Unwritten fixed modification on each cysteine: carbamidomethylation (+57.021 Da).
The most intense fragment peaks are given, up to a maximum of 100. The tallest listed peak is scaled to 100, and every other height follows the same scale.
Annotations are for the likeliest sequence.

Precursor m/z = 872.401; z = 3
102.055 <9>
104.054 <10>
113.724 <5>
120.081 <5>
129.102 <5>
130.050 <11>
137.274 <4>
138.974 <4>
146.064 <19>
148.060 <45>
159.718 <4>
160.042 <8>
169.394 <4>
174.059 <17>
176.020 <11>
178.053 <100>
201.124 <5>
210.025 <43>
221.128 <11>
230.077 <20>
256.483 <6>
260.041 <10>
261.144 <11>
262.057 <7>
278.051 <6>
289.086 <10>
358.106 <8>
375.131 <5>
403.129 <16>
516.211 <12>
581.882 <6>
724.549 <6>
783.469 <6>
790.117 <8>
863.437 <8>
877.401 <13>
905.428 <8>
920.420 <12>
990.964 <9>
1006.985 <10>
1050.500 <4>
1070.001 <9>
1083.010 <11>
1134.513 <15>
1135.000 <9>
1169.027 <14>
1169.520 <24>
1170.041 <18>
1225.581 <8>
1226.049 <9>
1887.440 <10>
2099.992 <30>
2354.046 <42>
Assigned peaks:
- 148.060: y1 +E
- 261.144: y2 +L
- 1006.985: y17²⁺
- 2099.992: y18 +S
- 1050.500: y18²⁺
- 174.059: b1 +[Acetyl]-M
- 289.086: b2 +D
- 403.129: b3 +N
- 516.211: b4 +L
- 905.428: b15²⁺
- 1070.001: b18²⁺ +ITD
- 1134.513: b19²⁺ +E
- 130.050: y1-H2O
- 1169.027: b20-H2O²⁺
- 1169.520: b20-NH3²⁺
- 1225.581: b21-H2O²⁺
- 1226.049: b21-NH3²⁺
- 146.064: a1
- 375.131: a3
- 102.055: Imm-E
- 104.054: Imm-M
Proposed peptide: [Acetyl]-MDNLSSEEIQQRAHQITDESLE (prob. 90%)
Modifications: acetylation on the N-terminus; Matched intensity: 41%; Bond coverage: 10 of 21; Protein match: Synaptosomal-associated protein 23 (SNAP23, O00161); Observed mass: 2614.181 Da; Order not shown by the fragments: S6-Q15, I16-D18

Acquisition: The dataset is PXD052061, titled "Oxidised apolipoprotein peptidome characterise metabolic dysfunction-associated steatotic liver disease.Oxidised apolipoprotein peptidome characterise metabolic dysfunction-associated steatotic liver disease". The biological source of the sample is Homo sapiens. Experimental condition: material: serum. The peptides under study were measured in the absence of a protease digestion step. Which instrument? Q Exactive.